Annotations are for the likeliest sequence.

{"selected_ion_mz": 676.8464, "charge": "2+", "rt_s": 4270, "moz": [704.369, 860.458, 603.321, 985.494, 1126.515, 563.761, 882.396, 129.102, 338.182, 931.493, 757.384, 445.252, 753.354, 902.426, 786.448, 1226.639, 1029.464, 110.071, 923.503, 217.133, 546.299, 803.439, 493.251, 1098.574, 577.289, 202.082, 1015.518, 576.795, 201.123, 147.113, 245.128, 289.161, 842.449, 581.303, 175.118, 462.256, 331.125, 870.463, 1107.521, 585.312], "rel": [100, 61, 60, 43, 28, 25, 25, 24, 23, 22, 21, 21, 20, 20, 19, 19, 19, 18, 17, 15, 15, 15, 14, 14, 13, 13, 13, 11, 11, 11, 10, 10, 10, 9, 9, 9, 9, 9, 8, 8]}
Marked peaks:
147.113	y1+ +K
581.303	y5+
902.426	y8+ +TYG
1015.518	y9+ +L
576.795	y10++ +H
201.123	b2+ +SL
338.182	b3+ +H
129.102	y1-H2O+
110.071	immonium H
Suggested sequence: SLHLTYGEFSAK
Chance of being right: 90%
Formula: C62H93N15O19
Cleavages seen: 5 of 11
Order not fixed by the main ion series: S1-L2, T5-G7, E8-A11
Probably mixed in: KLASENNIDLAGVTGTGVGGR, charge 3, m/z 677.03; its peaks: y1+ 175.118, y3+ 289.161, y5+ 445.252, y6+ 546.299, y7+ 603.321, y8+ 704.369, b7+ 757.384, y9+ 803.439, y10+ 860.458, b8+ 870.463, y11+ 931.493, b9+ 985.494, b10+ 1098.574, b12+ 1226.639

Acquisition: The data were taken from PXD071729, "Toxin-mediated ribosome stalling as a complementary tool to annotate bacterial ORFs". The sample derives from Mycobacterium tuberculosis H37Rv. The proteins underwent trypsin digestion. Instrument for these spectra: Orbitrap Eclipse.